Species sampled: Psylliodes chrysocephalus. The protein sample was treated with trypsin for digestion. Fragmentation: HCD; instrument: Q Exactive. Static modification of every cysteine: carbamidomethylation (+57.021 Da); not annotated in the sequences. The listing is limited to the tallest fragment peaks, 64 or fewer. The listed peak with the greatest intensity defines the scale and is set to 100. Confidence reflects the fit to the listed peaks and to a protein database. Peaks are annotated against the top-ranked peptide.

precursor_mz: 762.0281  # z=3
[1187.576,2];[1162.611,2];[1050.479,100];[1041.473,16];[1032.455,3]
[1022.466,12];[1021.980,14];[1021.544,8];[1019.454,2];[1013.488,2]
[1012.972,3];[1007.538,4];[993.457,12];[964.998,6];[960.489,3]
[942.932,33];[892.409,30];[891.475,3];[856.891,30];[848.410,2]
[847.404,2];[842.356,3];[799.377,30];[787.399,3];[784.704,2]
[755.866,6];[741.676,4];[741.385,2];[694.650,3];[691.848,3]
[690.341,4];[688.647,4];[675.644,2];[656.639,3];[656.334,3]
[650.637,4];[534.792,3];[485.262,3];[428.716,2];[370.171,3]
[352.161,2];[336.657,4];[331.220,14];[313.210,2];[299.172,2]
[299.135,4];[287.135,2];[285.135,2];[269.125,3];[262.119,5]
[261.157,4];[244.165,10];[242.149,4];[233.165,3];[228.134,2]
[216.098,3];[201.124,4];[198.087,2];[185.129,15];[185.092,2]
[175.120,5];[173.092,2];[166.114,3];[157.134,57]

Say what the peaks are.
y1 175.120
y2 331.220
y2++ 166.114
y11++ 690.341
y12++ 755.866
y13++ 799.377
y14++ 856.891
y15++ 892.409
y16++ 942.932
y17++ 993.457
y19++ 1050.479
b2 185.129
b3 242.149
b4 299.172
y2-H2O 313.210
y7-NH3 847.404
y8-NH3 960.489
y18-H2O++ 1012.972
y19-H2O++ 1041.473
a2 157.134
internal TA 173.092
internal GGT-H2O 198.087
internal GGT 216.098
internal IGG 228.134

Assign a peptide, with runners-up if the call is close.
AIGGTTADSMCEILAFEADRR (high, 99%)